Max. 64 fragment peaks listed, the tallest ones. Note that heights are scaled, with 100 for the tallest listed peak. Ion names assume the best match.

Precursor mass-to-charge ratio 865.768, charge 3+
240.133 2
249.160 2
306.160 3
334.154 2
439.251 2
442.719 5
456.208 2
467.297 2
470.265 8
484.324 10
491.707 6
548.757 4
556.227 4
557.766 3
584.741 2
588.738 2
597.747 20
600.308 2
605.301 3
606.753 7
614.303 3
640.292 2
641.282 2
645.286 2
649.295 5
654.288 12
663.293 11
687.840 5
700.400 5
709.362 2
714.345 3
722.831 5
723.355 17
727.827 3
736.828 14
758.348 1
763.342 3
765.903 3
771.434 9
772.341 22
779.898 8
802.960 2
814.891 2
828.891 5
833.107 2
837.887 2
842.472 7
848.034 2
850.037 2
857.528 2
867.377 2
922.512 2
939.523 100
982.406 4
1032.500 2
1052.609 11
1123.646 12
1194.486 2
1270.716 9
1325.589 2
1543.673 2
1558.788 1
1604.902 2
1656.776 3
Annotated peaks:
y4	484.324
y6	700.400
y7	771.434
y8	842.472
y9	939.523
y9++	470.265
y10	1052.609
y11	1123.646
y12	1270.716
b8	867.377
b9	982.406
b9++	491.707
b10++	556.227
b11++	606.753
b12	1325.589
b12++	663.293
b13++	736.828
b14	1543.673
b14++	772.341
b15	1656.776
b15++	828.891
y4-NH3	467.297
b4-H3PO4	439.251
b9-H3PO4++	442.719
b11-H2O	1194.486
b11-H3PO4++	557.766
b11-H2O++	597.747
b12-H3PO4++	614.303
b12-H2O++	654.288
b13-H3PO4++	687.840
b13-H2O++	727.827
b14-H3PO4++	723.355
b14-H2O++	763.342
b15-H3PO4	1558.788
b15-H3PO4++	779.898
prec-H3PO4+++	833.107
int. PAA	240.133
int. PAASE	456.208
Best candidate: RRGS[Phospho]SGSVDETLFALPAASEPVIR (confidence 0.50) or RRGSS[Phospho]GSVDETLFALPAASEPVIR (confidence 0.30) or RRGSSGS[Phospho]VDETLFALPAASEPVIR (confidence 0.15)
Protein: Reticulon (RTN4, F6UZQ6); Precursor neutral mass: 2594.282 Da

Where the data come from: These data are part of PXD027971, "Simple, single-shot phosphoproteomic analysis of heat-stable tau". Species in the dataset: Macaca mulatta and Rattus norvegicus. Sample details: material: dorsolateral prefrontal cortex; time: 25.3 years of age; age group: aged; extract: heat-stable fraction, total lysate (unenriched). Proteolysis: trypsin. These spectra were measured on Q Exactive.